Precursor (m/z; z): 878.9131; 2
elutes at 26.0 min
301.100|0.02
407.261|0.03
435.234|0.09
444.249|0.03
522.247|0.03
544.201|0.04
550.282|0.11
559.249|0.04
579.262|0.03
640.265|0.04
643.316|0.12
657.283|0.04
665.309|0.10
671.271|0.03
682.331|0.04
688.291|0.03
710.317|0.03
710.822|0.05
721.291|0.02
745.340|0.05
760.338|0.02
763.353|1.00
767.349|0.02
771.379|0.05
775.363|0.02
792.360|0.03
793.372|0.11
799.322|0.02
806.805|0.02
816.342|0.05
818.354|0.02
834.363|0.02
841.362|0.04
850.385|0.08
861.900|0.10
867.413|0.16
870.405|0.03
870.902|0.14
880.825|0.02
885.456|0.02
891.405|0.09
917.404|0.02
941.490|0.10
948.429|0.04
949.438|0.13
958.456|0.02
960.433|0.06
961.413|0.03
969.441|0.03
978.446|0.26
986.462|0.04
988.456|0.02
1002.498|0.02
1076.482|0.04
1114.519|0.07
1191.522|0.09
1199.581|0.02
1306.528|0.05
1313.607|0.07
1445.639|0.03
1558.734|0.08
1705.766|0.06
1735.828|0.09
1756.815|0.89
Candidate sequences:
1. AQLMDEQGLQPNGMPK (90%)
Modifications: none
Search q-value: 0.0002
Source protein: glutathione transferase (PDIGIT_LOCUS4452, A0A9W4UBV0)
Protein positions: 212-227
Order taken from the database: A1-M4, G8-L9, P11-K16
Explained peaks: 643.316 y6, 771.379 y7, 941.490 y9, 1313.607 y12, 559.249 b5, 688.291 b6, 816.342 b7, 986.462 b9, 1114.519 b10, 671.271 b6-NH3, 799.322 b7-NH3, 969.441 b9-NH3, 958.456 a9, 870.405 precursor-NH3++, 1756.815 precursor

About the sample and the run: The specimen is from Periconia digitata. Experimental condition: strain: Y3 (CNCM I-4278); material: mycelium. The protease used was trypsin. The measurements were made on timsTOF Pro.